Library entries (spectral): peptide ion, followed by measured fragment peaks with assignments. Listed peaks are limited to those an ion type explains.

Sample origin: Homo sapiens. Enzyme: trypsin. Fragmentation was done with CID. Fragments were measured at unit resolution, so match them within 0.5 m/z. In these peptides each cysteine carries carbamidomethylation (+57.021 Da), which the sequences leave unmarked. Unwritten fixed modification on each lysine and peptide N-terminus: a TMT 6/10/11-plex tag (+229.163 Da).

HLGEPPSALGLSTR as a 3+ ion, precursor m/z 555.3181
363.2 = 3 (y3), 382.3 = 18 (b5²⁺), 474.4 = 4 (b7²⁺), 476.3 = 3 (y4), 480.2 = 3 (b2), 490.9 = 9 (y10-H2O²⁺), 500.1 = 100 (y10²⁺), 509.9 = 12 (b8²⁺),
533.4 = 19 (y5), 534.4 = 4 (y5 M+1), 566.4 = 5 (b9²⁺), 646.3 = 5 (y6), 651.5 = 3 (b11²⁺), 666.3 = 33 (b4), 667.3 = 9 (b4 M+1), 717.4 = 2 (y7),
901.5 = 5 (y9), 902.5 = 2 (y9 M+1), 998.6 = 2 (y10)
Assignment confidence: 99%

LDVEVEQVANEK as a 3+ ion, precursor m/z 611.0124
376.3 = 38 (y1), 377.3 = 7 (y1 M+1), 457.8 = 17 (b6²⁺), 505.3 = 14 (y2), 506.3 = 5 (y2 M+1), 522.0 = 34 (b7²⁺), 562.5 = 10 (b8-H2O²⁺), 571.5 = 100 (b8²⁺),
597.7 = 16 (b9-H2O²⁺), 619.3 = 20 (y3), 620.4 = 7 (y3 M+1), 673.3 = 23 (y4-NH3), 674.4 = 6 (y4-NH3 M+1), 690.3 = 23 (y4), 691.4 = 5 (y4 M+1), 728.4 = 45 (b11²⁺),
785.4 = 13 (b5), 786.5 = 3 (b5 M+1), 789.5 = 4 (y5), 1042.5 = 8 (b7), 1043.7 = 4 (b7 M+1)
Assignment confidence: 99%

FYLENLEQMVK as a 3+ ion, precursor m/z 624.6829
359.3 = 8 (y1-NH3), 376.2 = 59 (y1), 457.3 = 2 (y2-H2O), 475.3 = 47 (y2), 476.3 = 16 (y2 M+1), 505.7 = 9 (b6²⁺), 569.9 = 29 (b7²⁺), 606.4 = 11 (y3),
634.2 = 17 (b8²⁺), 699.7 = 100 (b9²⁺), 717.4 = 2 (y4-NH3), 734.4 = 7 (y4), 735.4 = 4 (y4 M+1), 748.3 = 3 (y10²⁺), 749.3 = 83 (b10²⁺), 1009.5 = 3 (b6),
1266.8 = 3 (b8)
Assignment confidence: 99%

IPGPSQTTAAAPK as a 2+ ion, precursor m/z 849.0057
315.2 = 7 (a1), 343.2 = 31 (b1), 376.2 = 9 (y1), 473.3 = 34 (y2), 544.4 = 13 (y3), 615.4 = 10 (y4), 669.0 = 10 (y12-H2O²⁺), 678.1 = 100 (y12²⁺),
686.6 = 8 (y5), 809.6 = 6 (b6), 840.1 = 30 (precursor-H2O²⁺), 1153.7 = 9 (b10), 1224.8 = 22 (b11), 1225.6 = 9 (b11 M+1), 1336.6 = 15 (y12-H2O), 1354.8 = 55 (y12),
1355.7 = 25 (y12 M+1)
Assignment confidence: 99%

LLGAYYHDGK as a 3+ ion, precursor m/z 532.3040
343.3 = 71 (b1), 376.3 = 11 (y1), 424.8 = 13 (y5²⁺), 433.4 = 80 (y2), 434.3 = 10 (y2 M+1), 456.3 = 3 (b2), 506.1 = 8 (y6²⁺), 524.3 = 43 (b7²⁺),
526.4 = 24 (precursor-H2O³⁺), 548.2 = 100 (y3), 549.3 = 18 (y3 M+1), 581.9 = 80 (b8²⁺), 584.3 = 16 (b4), 585.2 = 5 (b4 M+1), 626.9 = 7 (y9²⁺), 685.3 = 28 (y4),
686.3 = 6 (y4 M+1), 747.4 = 49 (b5), 748.4 = 14 (b5 M+1), 910.5 = 72 (b6), 911.6 = 23 (b6 M+1)
Assignment confidence: 99%